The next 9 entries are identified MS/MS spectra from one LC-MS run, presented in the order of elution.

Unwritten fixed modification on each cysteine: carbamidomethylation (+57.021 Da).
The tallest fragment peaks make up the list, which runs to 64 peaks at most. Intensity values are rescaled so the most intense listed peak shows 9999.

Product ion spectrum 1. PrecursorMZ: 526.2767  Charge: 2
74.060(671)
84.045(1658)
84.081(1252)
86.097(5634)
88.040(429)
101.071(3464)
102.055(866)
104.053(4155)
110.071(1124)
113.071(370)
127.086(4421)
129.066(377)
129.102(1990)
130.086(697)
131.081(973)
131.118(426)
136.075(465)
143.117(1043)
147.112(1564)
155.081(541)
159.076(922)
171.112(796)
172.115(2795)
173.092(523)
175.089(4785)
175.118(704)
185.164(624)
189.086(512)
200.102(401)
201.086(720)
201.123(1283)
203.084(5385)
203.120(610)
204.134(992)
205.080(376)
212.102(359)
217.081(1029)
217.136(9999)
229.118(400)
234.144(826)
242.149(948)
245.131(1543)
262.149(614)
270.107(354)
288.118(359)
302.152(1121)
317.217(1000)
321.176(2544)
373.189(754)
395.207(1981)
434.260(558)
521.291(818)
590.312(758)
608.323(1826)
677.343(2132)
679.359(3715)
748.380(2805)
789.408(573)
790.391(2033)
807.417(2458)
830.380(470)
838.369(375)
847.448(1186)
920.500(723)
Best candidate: MLQASSISSK
How sure: almost certain, 99%
Peaks accounted for:
y1 147.112
y2 234.144
y3 321.176
y4 434.260
y5 521.291
y6 608.323
y7 679.359
y8 807.417
y9 920.500
b2 245.131
b3 373.189
y1-H2O 129.102
y1-NH3 130.086
y6-H2O 590.312
y8-H2O 789.408
y8-NH3 790.391
y8-H2O++ 395.207
a2 217.136
internal AS-CO 131.081
internal AS 159.076
internal QA 200.102
internal SI 201.123
internal LQ 242.149
Imm-Q-NH3 84.045
Imm-K-NH3 84.081
Imm-L/I 86.097
Imm-Q 101.071
Imm-M 104.053

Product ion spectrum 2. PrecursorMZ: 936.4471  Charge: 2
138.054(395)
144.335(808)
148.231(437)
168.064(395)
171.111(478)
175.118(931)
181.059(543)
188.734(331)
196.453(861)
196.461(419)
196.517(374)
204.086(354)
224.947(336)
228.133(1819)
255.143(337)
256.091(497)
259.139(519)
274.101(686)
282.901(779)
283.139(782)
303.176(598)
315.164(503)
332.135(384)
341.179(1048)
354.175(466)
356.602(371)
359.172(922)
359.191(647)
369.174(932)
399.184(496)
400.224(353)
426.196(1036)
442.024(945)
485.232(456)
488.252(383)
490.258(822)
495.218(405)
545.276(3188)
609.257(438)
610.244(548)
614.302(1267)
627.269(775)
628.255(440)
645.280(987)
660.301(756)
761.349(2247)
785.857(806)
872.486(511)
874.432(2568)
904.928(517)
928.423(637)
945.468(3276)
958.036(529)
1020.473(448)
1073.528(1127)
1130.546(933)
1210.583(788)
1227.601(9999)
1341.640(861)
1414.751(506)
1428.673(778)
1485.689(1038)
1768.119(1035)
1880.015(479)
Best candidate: ESGLGSNPGQALTDGNAGAR
How sure: almost certain, 99%
Peaks accounted for:
y1 175.118
y3 303.176
y5 488.252
y6 545.276
y7 660.301
y8 761.349
y9 874.432
y10 945.468
y11 1073.528
y12 1130.546
y13 1227.601
y13++ 614.302
y14 1341.640
y15 1428.673
y16 1485.689
b3 274.101
b7 645.280
y13-NH3 1210.583
b3-H2O 256.091
b4-H2O 369.174
b5-H2O 426.196
b7-H2O 627.269
b7-NH3 628.255
internal GL 171.111
internal GLG 228.133
internal PGQ 283.139
internal SGLG 315.164
internal PGQA 354.175

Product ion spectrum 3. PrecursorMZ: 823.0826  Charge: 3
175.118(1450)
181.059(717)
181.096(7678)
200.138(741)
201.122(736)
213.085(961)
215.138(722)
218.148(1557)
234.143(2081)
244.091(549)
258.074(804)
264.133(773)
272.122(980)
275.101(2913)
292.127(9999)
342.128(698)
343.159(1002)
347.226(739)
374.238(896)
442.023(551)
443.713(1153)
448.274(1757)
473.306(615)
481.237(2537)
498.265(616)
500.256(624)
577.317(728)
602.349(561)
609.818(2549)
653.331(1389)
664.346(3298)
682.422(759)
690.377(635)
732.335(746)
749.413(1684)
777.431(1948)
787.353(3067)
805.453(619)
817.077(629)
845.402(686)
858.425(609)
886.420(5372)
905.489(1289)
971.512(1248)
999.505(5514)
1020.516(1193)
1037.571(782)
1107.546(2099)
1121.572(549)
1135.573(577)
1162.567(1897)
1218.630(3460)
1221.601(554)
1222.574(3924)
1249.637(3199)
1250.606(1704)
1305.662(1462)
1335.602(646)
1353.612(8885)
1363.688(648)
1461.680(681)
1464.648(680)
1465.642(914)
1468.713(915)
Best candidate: TSRPESEVIYSPDEKFEVGVAK
How sure: almost certain, 99%
Peaks accounted for:
y2 218.148
y4 374.238
y5 473.306
y6 602.349
y7 749.413
y10 1121.572
y11 1218.630
y11++ 609.818
y12 1305.662
y12++ 653.331
y13 1468.713
b7 787.353
b8 886.420
b8++ 443.713
b9 999.505
b9++ 500.256
b10 1162.567
b13 1461.680
y2-H2O 200.138
y2-NH3 201.122
a8 858.425
a9 971.512
parent-H2O+++ 817.077
internal PDE 342.128
Probable second peptide in the scan: YQMDSDQLSETLSK/2 at m/z 822.87, with y2 234.143, b2 292.127, y3 347.226, y4 448.274, y5 577.317, y6 664.346, y7 777.431, y8 905.489, y9 1020.516, y10 1107.546, y11 1222.574, y12 1353.612

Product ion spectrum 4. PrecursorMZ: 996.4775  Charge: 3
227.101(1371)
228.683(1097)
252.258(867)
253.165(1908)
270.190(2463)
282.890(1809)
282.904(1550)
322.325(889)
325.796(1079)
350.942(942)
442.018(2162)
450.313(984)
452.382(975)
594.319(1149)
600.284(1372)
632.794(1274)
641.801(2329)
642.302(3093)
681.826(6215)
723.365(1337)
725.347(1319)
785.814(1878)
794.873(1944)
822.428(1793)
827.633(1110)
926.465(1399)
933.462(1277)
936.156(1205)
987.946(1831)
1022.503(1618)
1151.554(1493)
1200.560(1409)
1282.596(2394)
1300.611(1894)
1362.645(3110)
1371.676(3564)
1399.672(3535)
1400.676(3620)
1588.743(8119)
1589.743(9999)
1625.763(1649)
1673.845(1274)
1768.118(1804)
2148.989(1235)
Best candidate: IRPETSQNSGETVPEPNEAEVENSVFK
How sure: highly likely, 90%
Peaks accounted for:
y5 594.319
y6 723.365
y7 822.428
y9 1022.503
y10 1151.554
y12 1362.645
y12++ 681.826
y14 1588.743
y14++ 794.873
b2 270.190
b8 926.465
b11++ 600.284
b12 1300.611
b13 1399.672
b15 1625.763
y8-H2O 933.462
b2-NH3 253.165
b12-H2O 1282.596
b12-H2O++ 641.801
b12-NH3++ 642.302
a13 1371.676
internal PE 227.101
b13 M+1 1400.676
y14 M+1 1589.743

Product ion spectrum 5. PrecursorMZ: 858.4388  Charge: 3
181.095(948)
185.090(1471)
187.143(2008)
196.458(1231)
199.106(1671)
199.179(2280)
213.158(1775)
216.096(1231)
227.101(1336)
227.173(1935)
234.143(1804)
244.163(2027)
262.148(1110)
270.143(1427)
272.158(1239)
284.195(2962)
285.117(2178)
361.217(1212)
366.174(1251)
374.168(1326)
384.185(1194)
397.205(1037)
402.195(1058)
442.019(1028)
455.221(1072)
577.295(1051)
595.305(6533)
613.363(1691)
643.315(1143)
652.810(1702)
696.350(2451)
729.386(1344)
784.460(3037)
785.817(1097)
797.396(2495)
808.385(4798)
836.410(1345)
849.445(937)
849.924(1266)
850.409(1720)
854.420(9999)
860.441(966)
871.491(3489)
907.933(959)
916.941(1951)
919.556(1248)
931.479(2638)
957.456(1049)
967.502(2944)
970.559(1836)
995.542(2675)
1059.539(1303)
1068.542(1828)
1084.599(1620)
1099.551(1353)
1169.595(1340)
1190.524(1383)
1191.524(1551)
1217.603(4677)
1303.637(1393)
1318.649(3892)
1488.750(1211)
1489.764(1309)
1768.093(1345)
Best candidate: GGTSVASQSSLLGASTTTLGTTPTYSK
How sure: highly likely, 90%
Peaks accounted for:
y2 234.143
y3 397.205
y3++ 199.106
y5 595.305
y6 696.350
y7 797.396
y8 854.420
y9 967.502
y10 1068.542
y11 1169.595
b3 216.096
b5 402.195
b15 1303.637
y5-H2O 577.295
y8-H2O 836.410
b4-H2O 285.117
b5-H2O 384.185
b6-H2O 455.221
b11-H2O 957.456
internal TLG 272.158
Probable second peptide in the scan: LIGLTGTQAQIEEVSR/2 at m/z 857.97, with b2 227.173, y2 262.148, b3 284.195, y3 361.217, y7 860.441, y8 931.479, y9 1059.539, y11 1217.603, y12 1318.649, y14 1488.750

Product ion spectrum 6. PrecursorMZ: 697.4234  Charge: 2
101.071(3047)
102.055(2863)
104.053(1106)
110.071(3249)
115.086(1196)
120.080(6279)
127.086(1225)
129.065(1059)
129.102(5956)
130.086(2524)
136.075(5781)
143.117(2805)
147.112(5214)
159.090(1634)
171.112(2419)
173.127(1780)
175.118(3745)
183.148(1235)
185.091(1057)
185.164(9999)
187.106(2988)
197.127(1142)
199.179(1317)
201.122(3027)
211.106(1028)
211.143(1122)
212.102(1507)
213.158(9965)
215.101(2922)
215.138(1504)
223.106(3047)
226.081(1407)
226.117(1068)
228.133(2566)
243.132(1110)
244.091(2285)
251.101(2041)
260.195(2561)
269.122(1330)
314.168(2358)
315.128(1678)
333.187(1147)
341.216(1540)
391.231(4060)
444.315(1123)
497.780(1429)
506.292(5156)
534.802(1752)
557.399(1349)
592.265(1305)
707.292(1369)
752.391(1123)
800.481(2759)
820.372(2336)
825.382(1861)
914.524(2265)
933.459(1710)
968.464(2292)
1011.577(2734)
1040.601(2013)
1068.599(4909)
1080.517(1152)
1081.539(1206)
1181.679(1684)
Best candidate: LVLGPNGADIALLK
How sure: almost certain, 99%
Peaks accounted for:
y1 147.112
y2 260.195
y4 444.315
y5 557.399
y8 800.481
y9 914.524
y10 1011.577
y10++ 506.292
y11 1068.599
y11++ 534.802
y12 1181.679
b2 213.158
y1-H2O 129.102
y1-NH3 130.086
y10-NH3++ 497.780
a2 185.164
internal GAD 244.091
internal GPN 269.122

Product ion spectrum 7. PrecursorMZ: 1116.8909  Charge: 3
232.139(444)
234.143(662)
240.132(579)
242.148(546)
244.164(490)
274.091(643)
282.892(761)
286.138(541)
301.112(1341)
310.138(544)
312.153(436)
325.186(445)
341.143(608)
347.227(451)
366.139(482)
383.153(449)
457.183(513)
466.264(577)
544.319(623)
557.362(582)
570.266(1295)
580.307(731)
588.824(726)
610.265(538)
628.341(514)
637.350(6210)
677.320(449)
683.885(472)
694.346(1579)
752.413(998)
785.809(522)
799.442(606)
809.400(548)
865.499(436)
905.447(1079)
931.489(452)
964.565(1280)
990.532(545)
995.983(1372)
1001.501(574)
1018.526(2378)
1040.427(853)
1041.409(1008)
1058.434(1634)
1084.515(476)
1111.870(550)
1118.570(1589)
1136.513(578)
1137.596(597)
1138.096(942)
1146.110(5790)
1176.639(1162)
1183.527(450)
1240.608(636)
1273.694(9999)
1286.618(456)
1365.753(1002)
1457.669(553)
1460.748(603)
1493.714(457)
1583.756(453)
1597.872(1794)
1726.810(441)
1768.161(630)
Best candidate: GQDMGPGGMNIPPSIANNPNIPPDVIHALQAGR
How sure: highly likely, 90%
Peaks accounted for:
y2 232.139
y5 544.319
y7 752.413
y8 865.499
y9 964.565
y11 1176.639
y11++ 588.824
y12 1273.694
y12++ 637.350
y15 1597.872
y15++ 799.442
y22++ 1146.110
b3 301.112
b11 1058.434
y11-NH3++ 580.307
y12-H2O++ 628.341
y22-NH3++ 1137.596
b11-H2O 1040.427
b11-NH3 1041.409
internal LQ 242.148
internal PPD 310.138
internal PDV 312.153
internal NIP 325.186
internal PGGMN 457.183
internal PPSIA 466.264
internal PGGMNI 570.266
y22-NH3++ M+1 1138.096

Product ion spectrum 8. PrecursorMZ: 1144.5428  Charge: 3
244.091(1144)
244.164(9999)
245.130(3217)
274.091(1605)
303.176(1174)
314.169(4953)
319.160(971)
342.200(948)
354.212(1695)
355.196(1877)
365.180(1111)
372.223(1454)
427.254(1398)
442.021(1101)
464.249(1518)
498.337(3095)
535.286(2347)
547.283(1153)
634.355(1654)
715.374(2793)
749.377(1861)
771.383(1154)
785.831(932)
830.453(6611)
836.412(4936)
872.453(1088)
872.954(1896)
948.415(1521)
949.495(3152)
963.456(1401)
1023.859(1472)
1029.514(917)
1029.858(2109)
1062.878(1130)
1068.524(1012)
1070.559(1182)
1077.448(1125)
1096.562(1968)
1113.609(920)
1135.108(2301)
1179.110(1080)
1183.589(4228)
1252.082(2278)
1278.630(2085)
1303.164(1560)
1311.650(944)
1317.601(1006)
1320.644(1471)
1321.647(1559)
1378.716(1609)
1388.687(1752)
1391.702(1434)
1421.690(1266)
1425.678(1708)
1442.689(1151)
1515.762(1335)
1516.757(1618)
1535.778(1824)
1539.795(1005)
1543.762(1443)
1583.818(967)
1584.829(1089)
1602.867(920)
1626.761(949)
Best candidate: DVVLENTNSLLDFTDENSNQSFLSDVYQPK
How sure: almost certain, 99%
Peaks accounted for:
y2 244.164
y3 372.223
y4 535.286
y5 634.355
y6 749.377
y7 836.412
y8 949.495
y9 1096.562
y10 1183.589
y11 1311.650
y12 1425.678
y14 1626.761
b3 314.169
b4 427.254
b7 771.383
y3-H2O 354.212
y3-NH3 355.196
b10-NH3 1068.524
b14-H2O 1543.762
internal EN 244.091
internal VLE 342.200

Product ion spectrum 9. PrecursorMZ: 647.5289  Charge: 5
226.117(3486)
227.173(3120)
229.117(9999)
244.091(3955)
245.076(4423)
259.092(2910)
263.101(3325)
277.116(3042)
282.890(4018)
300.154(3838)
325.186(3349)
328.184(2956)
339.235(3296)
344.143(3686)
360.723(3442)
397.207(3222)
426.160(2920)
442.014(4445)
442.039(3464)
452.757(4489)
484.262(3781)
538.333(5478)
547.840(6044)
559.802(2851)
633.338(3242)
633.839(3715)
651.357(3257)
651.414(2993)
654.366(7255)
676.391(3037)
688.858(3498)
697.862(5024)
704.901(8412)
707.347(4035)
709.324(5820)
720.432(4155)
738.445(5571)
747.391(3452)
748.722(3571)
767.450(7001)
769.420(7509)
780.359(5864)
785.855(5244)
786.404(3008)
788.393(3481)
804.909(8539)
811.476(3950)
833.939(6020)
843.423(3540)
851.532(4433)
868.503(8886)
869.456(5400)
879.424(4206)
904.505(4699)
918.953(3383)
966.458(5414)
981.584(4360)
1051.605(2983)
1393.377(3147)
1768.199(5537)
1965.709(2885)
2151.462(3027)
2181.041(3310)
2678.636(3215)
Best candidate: ALDEEINKQQDLDLDVEFDVHLGIAHTR
How sure: highly likely, 90%
Peaks accounted for:
y4 484.262
y6 654.366
y7 767.450
y8 904.505
y8++ 452.757
y10++ 559.802
y11++ 633.338
y12++ 697.862
y13++ 747.391
y14++ 804.909
y16++ 918.953
b3 300.154
y12-H2O++ 688.858
internal LDV 328.184
internal DLD 344.143
y11++ M+1 633.839

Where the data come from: The sample derives from Sparus aurata. Conditions of this sample: material: skin mucus; treatment: hypoxia. Peptides were produced with trypsin as the protease. The instrument was Q Exactive.